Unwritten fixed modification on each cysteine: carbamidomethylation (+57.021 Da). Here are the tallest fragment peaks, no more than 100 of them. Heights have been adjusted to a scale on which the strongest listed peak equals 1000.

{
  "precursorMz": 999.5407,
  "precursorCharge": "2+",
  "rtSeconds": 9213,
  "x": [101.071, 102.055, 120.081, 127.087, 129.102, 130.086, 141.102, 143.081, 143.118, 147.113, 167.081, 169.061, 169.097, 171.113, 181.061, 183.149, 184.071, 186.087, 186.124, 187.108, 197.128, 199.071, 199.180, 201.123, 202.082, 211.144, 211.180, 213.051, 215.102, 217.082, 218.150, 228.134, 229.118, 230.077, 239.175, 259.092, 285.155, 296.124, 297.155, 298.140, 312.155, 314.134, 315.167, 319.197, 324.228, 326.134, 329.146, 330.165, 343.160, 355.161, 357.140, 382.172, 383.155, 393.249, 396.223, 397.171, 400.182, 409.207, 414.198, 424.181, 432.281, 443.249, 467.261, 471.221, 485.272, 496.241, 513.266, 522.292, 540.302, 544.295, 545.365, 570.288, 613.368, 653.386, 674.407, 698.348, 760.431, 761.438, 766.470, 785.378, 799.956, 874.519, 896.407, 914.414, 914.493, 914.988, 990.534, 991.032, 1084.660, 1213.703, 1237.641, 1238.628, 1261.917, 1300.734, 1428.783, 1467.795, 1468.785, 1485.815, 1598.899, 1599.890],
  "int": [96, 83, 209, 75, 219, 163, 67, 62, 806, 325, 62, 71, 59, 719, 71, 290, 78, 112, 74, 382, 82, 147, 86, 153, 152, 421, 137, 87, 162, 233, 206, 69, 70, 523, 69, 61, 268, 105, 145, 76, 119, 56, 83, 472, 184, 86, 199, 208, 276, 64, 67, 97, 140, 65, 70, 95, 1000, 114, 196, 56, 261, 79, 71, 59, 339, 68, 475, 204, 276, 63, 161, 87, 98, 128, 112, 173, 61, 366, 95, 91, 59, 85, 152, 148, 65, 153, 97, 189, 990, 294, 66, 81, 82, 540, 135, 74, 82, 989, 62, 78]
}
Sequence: AVNDIGQSEPLISEIITAK
Probability correct: 0.99
Modified residues: none
Elemental formula: C87H148N22O31
Calculated monoisotopic mass: 1997.0681 Da
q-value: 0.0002
Protein match: non-specific serine/threonine protein kinase (bma-unc-22, A0A0K0JSP5)
Observed mass: 1997.067 Da
Residues the ladder does not order: A1-V2, P10-L11
Matched peaks: 101.071 imm. Q, 102.055 imm. E, 129.102 y1-H2O, 130.086 y1-NH3, 143.118 a2, 147.113 y1, 171.113 b2, 183.149 int PL-CO, 186.087 int GQ, 199.071 int SE-H2O, 201.123 y2-NH3, 202.082 int ND-CO, 211.144 int PL, 217.082 int SE, 218.150 y2, 229.118 int DI, 230.077 int ND, 285.155 b3, 296.124 int SEP-H2O, 312.155 int ISE-H2O, 314.134 int SEP, 319.197 y3, 324.228 int PLI, 329.146 int VND, 330.165 int ISE, 343.160 int NDI, 382.172 b4-H2O, 383.155 b4-NH3, 400.182 b4, 414.198 int DIGQ, 432.281 y4, 443.249 int LISE, 485.272 a5, 496.241 b5-NH3, 513.266 b5, 540.302 int PLISE, 545.365 y5, 570.288 b6, 653.386 int PLISEI, 674.407 y6, 698.348 b7, 761.438 y7, 785.378 b8, 799.956 y15^2, 874.519 y8, 896.407 b9-H2O, 914.414 b9, 914.493 y17^2, 990.534 precursor-H2O^2, 991.032 precursor-NH3^2, 1084.660 y10, 1213.703 y11, 1237.641 b12, 1300.734 y12, 1428.783 y13, 1467.795 y14-H2O, 1468.785 y14-NH3, 1485.815 y14, 1598.899 y15, 1599.890 y15 isotope

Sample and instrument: Material from Brugia malayi was analysed. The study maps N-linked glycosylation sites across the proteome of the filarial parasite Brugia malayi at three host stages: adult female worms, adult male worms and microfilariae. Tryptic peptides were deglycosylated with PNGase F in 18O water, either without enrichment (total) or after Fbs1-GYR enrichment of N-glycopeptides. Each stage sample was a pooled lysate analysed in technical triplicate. Experimental condition: material: whole worms; time: adult male; treatment: PNGase F deglycosylation in 18O water; extract: total tryptic peptides (no enrichment). The protein sample was treated with trypsin for digestion. Instrument: Q Exactive.